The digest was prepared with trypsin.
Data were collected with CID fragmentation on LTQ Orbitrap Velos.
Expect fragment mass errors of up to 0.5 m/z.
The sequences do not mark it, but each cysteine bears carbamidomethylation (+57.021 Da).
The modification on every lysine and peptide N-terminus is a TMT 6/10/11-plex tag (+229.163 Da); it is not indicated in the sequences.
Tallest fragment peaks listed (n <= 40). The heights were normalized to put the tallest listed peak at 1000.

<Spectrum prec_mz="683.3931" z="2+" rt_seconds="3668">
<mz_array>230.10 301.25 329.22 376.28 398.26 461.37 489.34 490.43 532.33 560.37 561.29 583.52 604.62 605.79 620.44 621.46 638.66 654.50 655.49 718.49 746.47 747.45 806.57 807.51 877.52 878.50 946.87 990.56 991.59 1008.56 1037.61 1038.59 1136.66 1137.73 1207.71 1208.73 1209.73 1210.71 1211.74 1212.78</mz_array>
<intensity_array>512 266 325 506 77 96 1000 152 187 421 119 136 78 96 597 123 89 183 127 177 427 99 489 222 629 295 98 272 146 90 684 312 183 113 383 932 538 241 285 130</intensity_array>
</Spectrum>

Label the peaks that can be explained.
a1 = 301.25, b1 = 329.22, y1 = 376.28, a2 = 461.37, b2 or y2 = 489.34, a3 = 532.33, b3 = 560.37, b3 iso1 = 561.29, y3 = 620.44, y3 iso1 = 621.46, b4 = 746.47, b4 iso1 = 747.45, y4 = 806.57, y4 iso1 = 807.51, y5 or b5 = 877.52, b6 = 990.56, b6 iso1 = 991.59, y6 = 1037.61, y6 iso1 = 1038.59

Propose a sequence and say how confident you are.
VCAWMLK
Confidence: 99%
Alternatives: -